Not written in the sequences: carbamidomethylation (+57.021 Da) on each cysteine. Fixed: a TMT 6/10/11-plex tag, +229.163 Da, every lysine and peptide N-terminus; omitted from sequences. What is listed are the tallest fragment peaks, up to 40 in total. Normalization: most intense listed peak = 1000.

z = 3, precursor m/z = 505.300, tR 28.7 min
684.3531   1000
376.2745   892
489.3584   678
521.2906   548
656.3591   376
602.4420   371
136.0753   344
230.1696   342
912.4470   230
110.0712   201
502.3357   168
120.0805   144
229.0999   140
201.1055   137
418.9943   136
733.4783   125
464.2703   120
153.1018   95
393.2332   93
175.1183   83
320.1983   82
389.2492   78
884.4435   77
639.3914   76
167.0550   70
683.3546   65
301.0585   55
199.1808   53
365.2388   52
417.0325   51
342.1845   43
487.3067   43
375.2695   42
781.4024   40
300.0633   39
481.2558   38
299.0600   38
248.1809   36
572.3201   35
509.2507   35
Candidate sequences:
#1 YAGYPMLIK | firm, 99%
Molecular formula: C67[13C]8H118N12[15N]2O16S | Theoretical neutral mass: 1512.8780 Da | Explained intensity: 76% | Backbone bonds with an ion: 8 of 8 | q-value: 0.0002 | Organism: Gallus gallus | Observed mass: 1512.878 Da | Order not fixed by the main ion series: none
Peaks accounted for: 136.08 (imm Y); 201.11 (int. PM-28); 229.10 (int. PM); 230.17 (cleaved tag); 342.18 (int. PML); 365.24 (a1); 376.27 (y1); 393.23 (b1); 464.27 (b2); 489.36 (y2); 521.29 (b3); 602.44 (y3); 656.36 (a4); 684.35 (b4); 733.48 (y4); 781.40 (b5); 912.45 (b6)

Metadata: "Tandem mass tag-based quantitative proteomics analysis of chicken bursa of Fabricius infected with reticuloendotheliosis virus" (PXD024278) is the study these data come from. Taxonomy: Gallus gallus. Recorded for this sample: strain: specific-pathogen-free chicken; material: bursa of Fabricius; fraction: 5. Peptides were produced with trypsin as the protease. Instrument used: Q Exactive Plus. Fragmentation used: HCD.